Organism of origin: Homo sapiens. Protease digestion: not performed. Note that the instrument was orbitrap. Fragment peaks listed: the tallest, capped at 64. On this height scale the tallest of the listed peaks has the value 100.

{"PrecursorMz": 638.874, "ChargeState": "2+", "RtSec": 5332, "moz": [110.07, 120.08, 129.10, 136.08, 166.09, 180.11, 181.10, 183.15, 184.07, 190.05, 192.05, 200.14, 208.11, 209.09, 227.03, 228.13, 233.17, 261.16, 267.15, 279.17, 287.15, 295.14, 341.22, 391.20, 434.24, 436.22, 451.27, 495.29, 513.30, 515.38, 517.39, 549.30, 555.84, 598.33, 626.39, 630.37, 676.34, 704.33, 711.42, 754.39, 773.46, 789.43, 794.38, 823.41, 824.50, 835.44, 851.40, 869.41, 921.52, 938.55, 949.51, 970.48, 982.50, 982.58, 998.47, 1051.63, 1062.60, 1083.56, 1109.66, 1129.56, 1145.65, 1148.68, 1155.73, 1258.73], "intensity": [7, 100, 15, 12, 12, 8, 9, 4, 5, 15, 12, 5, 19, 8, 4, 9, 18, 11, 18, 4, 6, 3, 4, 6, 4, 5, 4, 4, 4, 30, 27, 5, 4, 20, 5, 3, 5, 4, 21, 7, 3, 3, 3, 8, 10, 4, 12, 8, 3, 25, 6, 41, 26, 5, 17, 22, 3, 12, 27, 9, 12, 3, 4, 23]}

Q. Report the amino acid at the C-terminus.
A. L/I, leucine or isoleucine.

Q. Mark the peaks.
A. 120.08 (imm. F), 136.08 (imm. Y), 208.11 (b2-H2O), 209.09 (b2-NH3), 341.22 (internal INL), 434.24 (y3-NH3), 436.22 (b4-NH3), 451.27 (y3), 549.30 (b5-NH3), 598.33 (y4), 711.42 (y5), 824.50 (y6), 921.52 (y7-NH3), 938.55 (y7), 982.58 (b8), 1051.63 (y8), 1145.65 (b9), 1148.68 (y9)

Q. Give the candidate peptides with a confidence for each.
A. QPINLIFRYL (0.99)
Further peaks fit a co-eluting peptide: FFIDRDGFLF (2+), giving 166.09 (y1), 279.17 (y2), 295.14 (b2), 754.39 (y6), 794.38 (b6), 851.40 (b7), 869.41 (y7), 982.50 (y8), 998.47 (b8), 1129.56 (y9)